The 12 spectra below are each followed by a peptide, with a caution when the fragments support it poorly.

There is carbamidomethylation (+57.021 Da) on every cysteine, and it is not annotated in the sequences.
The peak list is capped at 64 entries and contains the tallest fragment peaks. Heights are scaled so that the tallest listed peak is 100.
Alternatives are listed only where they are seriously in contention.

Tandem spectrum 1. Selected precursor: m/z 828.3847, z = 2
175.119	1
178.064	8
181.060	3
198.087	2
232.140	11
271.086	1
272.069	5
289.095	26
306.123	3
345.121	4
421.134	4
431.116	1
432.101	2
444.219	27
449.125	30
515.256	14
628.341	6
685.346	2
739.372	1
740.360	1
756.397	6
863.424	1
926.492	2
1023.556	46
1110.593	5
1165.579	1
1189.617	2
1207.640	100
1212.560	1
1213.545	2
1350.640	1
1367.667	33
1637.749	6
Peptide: CQCPSPGLQLAPDGR 0.99
PTMs: only the fixed ones | Mass error: -0.4 ppm | Explained intensity: 90% | Bonds covered: 10 of 14 | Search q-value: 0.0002 | Order not shown by the fragments: C1-Q2, P6-L8, P12-D13
Assignments:
ion	m/z
y1	175.119
y2	232.140
y4	444.219
y5	515.256
y6	628.341
y7	756.397
y10	1023.556
y11	1110.593
y12	1207.640
y13	1367.667
b2	289.095
b3	449.125
y7-NH3	739.372
y13-NH3	1350.640
b2-H2O	271.086
b2-NH3	272.069
b3-H2O	431.116
b3-NH3	432.101
a3	421.134
CPS internal	345.121

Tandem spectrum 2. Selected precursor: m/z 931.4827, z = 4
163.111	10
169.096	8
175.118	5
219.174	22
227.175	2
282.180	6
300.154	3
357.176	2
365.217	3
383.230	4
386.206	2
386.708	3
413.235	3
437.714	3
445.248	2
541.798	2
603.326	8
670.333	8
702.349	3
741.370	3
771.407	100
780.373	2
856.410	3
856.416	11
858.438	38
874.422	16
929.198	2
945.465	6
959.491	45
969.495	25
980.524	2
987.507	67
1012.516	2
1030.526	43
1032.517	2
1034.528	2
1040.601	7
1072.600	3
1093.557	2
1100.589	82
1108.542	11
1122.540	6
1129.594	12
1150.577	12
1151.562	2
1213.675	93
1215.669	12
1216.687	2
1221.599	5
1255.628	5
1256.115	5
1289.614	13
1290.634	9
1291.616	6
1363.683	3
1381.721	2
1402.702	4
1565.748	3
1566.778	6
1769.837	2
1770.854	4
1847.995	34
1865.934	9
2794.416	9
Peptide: SERTDIATLLIPAITTADAGFYLCVATSPAGTAQAR 0.90
PTMs: only the fixed ones | Mass error: +0.9 ppm | Explained intensity: 74% | Bonds covered: 17 of 35 | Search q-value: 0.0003 | Order not shown by the fragments: S1-I6, A7-T8, P12-A19, G20-F21, P29-A30, G31-T32, A33-A35
Assignments:
ion	m/z
y1	175.118
y4	445.248
y6	603.326
y8	771.407
y8^2	386.206
y9	858.438
y10	959.491
y11	1030.526
y12	1129.594
y13	1289.614
y14	1402.702
y15	1565.748
y17	1769.837
y25^2	1255.628
b6	702.349
b8	874.422
b8^2	437.714
b9	987.507
b10	1100.589
b11	1213.675
y11-H2O	1012.516
b8-H2O	856.416
b9-H2O	969.495
b10-H2O^2	541.798
a10	1072.600
PA internal	169.096
LL internal	227.175
IPA internal	282.180
DIA internal	300.154
ATSP internal	357.176
PAIT internal	383.230
y17+i	1770.854

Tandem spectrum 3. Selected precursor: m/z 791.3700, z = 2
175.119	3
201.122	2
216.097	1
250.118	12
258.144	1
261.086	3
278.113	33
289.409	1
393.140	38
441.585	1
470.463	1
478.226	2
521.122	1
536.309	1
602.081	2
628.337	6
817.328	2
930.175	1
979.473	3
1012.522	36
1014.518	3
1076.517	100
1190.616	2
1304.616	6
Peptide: NYDIPAEM(ox)TGLWR 0.90
PTMs: oxidation on M8 | Mass error: -2.5 ppm | Explained intensity: 89% | Bonds covered: 5 of 12 | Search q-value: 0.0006 | Order not shown by the fragments: N1-Y2, A6-W12
Assignments:
ion	m/z
y1	175.119
y8	979.473
y9	1076.517
y11	1304.616
b2	278.113
b3	393.140
y9-CH4SO	1012.522
b2-NH3	261.086
a2	250.118

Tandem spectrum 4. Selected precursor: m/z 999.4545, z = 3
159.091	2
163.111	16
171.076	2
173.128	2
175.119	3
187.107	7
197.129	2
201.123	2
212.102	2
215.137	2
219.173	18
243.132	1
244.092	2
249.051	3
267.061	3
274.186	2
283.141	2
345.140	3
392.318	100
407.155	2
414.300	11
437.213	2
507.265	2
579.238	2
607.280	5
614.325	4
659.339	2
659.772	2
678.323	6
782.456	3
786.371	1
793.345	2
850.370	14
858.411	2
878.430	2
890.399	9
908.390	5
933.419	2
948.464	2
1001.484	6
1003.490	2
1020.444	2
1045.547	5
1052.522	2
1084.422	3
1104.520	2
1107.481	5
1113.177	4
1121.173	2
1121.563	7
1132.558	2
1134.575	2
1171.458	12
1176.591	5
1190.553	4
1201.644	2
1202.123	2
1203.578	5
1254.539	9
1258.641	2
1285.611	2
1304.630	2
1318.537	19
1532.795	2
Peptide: YDQATDTILTVTENIFSSM(ox)GDAGEM(ox)VR 0.90
PTMs: oxidation on M19 and oxidation on M25 | Mass error: -0.3 ppm | Explained intensity: 30% | Bonds covered: 12 of 26 | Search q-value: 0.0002 | Order not shown by the fragments: Y1-Q3, A4-T5, D6-I8, L9-I15, S18-M19, G23-M25
Assignments:
ion	m/z
y1	175.119
y2	274.186
y5	607.280
y6	678.323
y7	793.345
y8	850.370
y10	1084.422
y11	1171.458
y12	1318.537
y12^2	659.772
b3	407.155
b5	579.238
b8	908.390
y6-CH4SO	614.325
y8-CH4SO	786.371
y10-CH4SO	1020.444
y12-CH4SO	1254.539
b10-H2O	1104.520
b11-H2O	1203.578
b12-H2O	1304.630
GDA internal	244.092
TEN internal	345.140

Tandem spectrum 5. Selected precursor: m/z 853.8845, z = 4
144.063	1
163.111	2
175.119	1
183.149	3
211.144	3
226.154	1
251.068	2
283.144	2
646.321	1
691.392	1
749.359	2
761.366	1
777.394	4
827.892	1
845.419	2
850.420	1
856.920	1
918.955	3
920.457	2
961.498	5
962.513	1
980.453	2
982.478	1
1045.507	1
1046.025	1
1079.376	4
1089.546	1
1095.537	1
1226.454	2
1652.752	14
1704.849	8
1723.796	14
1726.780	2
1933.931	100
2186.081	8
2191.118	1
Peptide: YFSYDCGADFPGVPLAPPRHWDDVVCESR 0.90
PTMs: only the fixed ones | Mass error: +0.3 ppm | Explained intensity: 72% | Bonds covered: 8 of 28 | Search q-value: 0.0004 | Order not shown by the fragments: Y1-D9, G12-V13, P14-L15, P17-D23, V24-S28
Assignments:
ion	m/z
y1	175.119
y6	749.359
y13	1652.752
y14	1723.796
y16	1933.931
y18^2	1045.507
b9	1079.376
b10	1226.454
a2	283.144
PL-CO internal	183.149
PL internal	211.144

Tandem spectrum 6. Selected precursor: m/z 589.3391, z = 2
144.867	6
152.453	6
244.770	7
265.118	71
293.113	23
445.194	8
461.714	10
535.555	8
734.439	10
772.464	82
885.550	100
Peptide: EYLLRQSLR 0.75
Assignments:
ion	m/z
y6	772.464
y7	885.550
b2	293.113
a2	265.118

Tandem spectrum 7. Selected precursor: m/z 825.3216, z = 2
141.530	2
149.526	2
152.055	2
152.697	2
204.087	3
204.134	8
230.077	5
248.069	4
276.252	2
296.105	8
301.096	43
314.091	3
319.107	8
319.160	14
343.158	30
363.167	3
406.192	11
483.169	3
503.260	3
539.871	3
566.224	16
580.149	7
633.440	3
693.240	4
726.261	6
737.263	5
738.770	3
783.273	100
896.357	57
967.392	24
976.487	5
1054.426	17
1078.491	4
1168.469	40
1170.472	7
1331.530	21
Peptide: ASCYNSALGCCSDGK 0.99
PTMs: only the fixed ones | Mass error: +0.4 ppm | Explained intensity: 76% | Bonds covered: 10 of 14 | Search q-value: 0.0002 | Order not shown by the fragments: A1-C3, G9-C10, G14-K15
Assignments:
ion	m/z
y2	204.134
y3	319.160
y4	406.192
y5	566.224
y7	783.273
y8	896.357
y9	967.392
y10	1054.426
y11	1168.469
y12	1331.530
b3	319.107
b3-H2O	301.096
SC internal	248.069

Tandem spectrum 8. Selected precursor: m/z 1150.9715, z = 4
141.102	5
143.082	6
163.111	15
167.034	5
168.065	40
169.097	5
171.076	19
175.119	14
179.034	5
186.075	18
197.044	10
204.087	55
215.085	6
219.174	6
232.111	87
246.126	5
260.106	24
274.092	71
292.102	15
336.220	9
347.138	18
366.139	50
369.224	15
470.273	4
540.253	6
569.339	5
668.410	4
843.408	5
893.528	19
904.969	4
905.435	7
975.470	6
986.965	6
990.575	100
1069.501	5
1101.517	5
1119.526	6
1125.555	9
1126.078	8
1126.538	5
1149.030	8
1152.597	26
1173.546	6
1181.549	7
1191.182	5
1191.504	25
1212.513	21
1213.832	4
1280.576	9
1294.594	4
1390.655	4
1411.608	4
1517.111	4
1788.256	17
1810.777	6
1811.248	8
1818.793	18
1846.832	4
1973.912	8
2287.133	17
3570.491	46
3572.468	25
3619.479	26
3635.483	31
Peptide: CVSTNM(ox)CIPASFHCDEESDCPDRSDEFGCMPPQVVTPPR 0.70; else CVSTNMCIPASFHCDEESDCPDRSDEFGCM(ox)PPQVVTPPR 0.20
The peaks do not settle the modification site.
Assignments (best match):
ion	m/z
y1	175.119
y3	369.224
y4	470.273
y5	569.339
y6	668.410
y8	893.528
y9	990.575
y17^2	986.965
y31	3619.479
b2	260.106
b3	347.138
a2	232.111
PASFH internal	540.253

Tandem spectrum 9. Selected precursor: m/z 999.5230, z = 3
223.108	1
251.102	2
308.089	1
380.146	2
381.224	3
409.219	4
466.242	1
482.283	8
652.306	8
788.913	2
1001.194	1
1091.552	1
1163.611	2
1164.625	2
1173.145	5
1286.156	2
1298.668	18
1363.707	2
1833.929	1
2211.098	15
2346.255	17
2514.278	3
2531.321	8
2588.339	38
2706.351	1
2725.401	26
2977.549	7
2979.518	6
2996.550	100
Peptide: ASLHGGEPTTIIRQDLGSPEGIAVDHLGR 0.90
PTMs: none | Mass error: -0.1 ppm | Explained intensity: 74% | Bonds covered: 7 of 28 | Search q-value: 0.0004 | Order not shown by the fragments: A1-L3, G6-E7, P8-D15, L16-S18, P19-D25, H26-R29
Assignments:
ion	m/z
y4	482.283
y11	1163.611
y22^2	1173.145
y24	2531.321
y25	2588.339
y26	2725.401
b4	409.219
b5	466.242
b7	652.306
b15^2	788.913
b18	1833.929
y22-NH3^2	1164.625
y24-NH3	2514.278
y25-NH3^2	1286.156
a4	381.224
prec	2996.550

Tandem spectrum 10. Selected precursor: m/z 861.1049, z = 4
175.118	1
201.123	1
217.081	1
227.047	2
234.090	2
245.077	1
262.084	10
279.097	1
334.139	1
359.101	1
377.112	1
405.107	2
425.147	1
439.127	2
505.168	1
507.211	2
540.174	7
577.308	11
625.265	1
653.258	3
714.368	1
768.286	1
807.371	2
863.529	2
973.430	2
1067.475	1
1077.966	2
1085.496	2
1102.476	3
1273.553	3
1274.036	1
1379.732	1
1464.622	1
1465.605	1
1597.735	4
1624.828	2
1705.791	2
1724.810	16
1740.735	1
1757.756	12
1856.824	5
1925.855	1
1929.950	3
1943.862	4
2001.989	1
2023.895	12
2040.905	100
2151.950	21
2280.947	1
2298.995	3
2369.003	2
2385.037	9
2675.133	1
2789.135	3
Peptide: TCYDIDECSEQPSVCGSHTICNNHPGTFR 0.99
PTMs: only the fixed ones | Mass error: -0.3 ppm | Explained intensity: 80% | Bonds covered: 15 of 28 | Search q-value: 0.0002 | Order not shown by the fragments: T1-C2, E7-C8, S9-Q11, G16-I20, C21-N23, P25-F28
Assignments:
ion	m/z
y1	175.118
y5	577.308
y6	714.368
y9	1102.476
y14	1597.735
y15	1757.756
y16	1856.824
y17	1943.862
y18	2040.905
y21	2385.037
y24	2789.135
b2	262.084
b3	425.147
b4	540.174
b5	653.258
b6	768.286
y15-NH3	1740.735
y17-H2O	1925.855
y18-NH3	2023.895
y19-NH3	2151.950
a2	234.090
a5	625.265
SE internal	217.081
DE internal	245.077
YD internal	279.097
ECS-H2O internal	359.101
ECS internal	377.112
DEC internal	405.107
CYD internal	439.127
CSEQ internal	505.168
YDID internal	507.211

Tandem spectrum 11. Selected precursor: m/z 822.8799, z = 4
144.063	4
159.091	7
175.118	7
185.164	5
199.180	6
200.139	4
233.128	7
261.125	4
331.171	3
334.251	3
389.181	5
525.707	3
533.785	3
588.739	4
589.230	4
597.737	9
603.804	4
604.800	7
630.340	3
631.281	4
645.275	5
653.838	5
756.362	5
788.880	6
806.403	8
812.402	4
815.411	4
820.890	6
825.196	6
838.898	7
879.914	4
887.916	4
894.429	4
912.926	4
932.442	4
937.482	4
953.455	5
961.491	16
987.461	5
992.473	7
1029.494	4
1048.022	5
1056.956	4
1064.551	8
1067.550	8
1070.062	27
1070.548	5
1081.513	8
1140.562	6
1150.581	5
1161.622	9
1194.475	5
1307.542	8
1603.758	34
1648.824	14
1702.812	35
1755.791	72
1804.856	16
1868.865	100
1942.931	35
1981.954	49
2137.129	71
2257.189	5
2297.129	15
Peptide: SSRPSM(ox)DSEGGSLLLDEDSEVFKM(ox)LQENR 0.90
PTMs: oxidation on M6 and oxidation on M24 | Mass error: -0.5 ppm | Explained intensity: 39% | Bonds covered: 9 of 28 | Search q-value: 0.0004 | Order not shown by the fragments: S1-R3, P4-G10, G11-S12, D18-N28
Assignments:
ion	m/z
y1	175.118
y12^2	756.362
y13^2	820.890
y14	1755.791
y15	1868.865
y16	1981.954
y17^2	1048.022
b3	331.171
b10^2	525.707
b12	1194.475
b12^2	597.737
b13	1307.542
y13-CH4SO^2	788.880
b6-NH3	645.275
b12-H2O^2	588.739
b12-NH3^2	589.230

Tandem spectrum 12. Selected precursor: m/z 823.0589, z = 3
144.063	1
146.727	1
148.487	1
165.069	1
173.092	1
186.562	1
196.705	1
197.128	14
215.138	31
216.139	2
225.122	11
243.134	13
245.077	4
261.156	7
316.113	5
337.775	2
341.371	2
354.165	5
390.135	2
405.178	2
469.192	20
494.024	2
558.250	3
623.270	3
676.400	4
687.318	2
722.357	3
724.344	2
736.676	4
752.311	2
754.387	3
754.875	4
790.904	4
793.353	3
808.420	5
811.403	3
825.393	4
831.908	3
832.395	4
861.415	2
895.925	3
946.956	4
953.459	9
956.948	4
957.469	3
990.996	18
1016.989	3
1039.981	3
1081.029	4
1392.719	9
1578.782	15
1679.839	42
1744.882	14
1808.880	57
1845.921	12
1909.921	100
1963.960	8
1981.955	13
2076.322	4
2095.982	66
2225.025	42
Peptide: ELEDATETADAM(ox)NREVSSLKNK 0.99
PTMs: oxidation on M12 | Mass error: +0.2 ppm | Explained intensity: 81% | Bonds covered: 12 of 21 | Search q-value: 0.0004 | Order not shown by the fragments: E1-L2, A11-V16, S17-L19, N21-K22
Assignments:
ion	m/z
y2	261.156
y6	676.400
y12	1392.719
y13^2	754.387
y14	1578.782
y15	1679.839
y16	1808.880
y17	1909.921
y18^2	990.996
y19	2095.982
y20	2225.025
b2	243.134
b5	558.250
b19^2	1039.981
y15-NH3^2	831.908
y16-CH4SO	1744.882
y16-H2O^2	895.925
y17-CH4SO	1845.921
y17-NH3^2	946.956
y18-NH3	1963.960
b2-H2O	225.122
b3-H2O	354.165
b4-H2O	469.192
a2	215.138
AT internal	173.092
ED internal	245.077
EDA internal	316.113
a2+i	216.139

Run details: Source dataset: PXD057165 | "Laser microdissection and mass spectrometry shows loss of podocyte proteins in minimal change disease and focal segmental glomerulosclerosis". Sample from Homo sapiens. The proteins had been digested by trypsin. The experiment used Q Exactive as its mass spectrometer.